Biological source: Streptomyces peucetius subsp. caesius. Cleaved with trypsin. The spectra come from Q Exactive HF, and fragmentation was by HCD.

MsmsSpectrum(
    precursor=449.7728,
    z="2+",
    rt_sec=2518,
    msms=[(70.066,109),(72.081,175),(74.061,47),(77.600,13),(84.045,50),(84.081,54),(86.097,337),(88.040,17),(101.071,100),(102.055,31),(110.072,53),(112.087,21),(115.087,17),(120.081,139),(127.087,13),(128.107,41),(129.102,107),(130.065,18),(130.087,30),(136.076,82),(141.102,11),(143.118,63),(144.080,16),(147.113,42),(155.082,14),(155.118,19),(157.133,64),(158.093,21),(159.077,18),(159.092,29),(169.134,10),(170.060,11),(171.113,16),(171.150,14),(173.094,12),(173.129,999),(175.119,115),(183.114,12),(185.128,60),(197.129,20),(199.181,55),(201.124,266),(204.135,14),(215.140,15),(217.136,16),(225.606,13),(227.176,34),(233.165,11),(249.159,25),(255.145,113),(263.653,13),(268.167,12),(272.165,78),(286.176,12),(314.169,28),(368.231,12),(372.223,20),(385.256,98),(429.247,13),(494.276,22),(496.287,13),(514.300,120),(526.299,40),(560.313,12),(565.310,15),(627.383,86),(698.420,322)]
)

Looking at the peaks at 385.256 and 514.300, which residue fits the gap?
Gap of 129.044 observed, consistent with residue mass 129.043 for glutamate (E).

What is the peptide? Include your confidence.
TVALELPR - 0.99

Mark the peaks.
173.129 a2, 86.097 immonium L/I, 698.420 y6, 201.124 b2, 72.081 immonium V, 514.300 y4, 175.119 y1, 255.145 y2-NH3, 70.066 immonium P, 385.256 y3, 157.133 int(AL-CO), 143.118 int(VA-CO), 185.128 int(AL), 84.045 immonium E-H2O, 74.061 a1, 102.055 immonium E, 314.169 int(ALE), 112.087 immonium R-NH3, 158.093 y1-NH3, 171.113 int(VA), 496.287 y4-H2O, 368.231 y3-NH3, 183.114 b2-H2O

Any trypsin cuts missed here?
There are none.

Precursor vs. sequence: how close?
A theoretical m/z of 449.7715 puts the error at +3.0 ppm.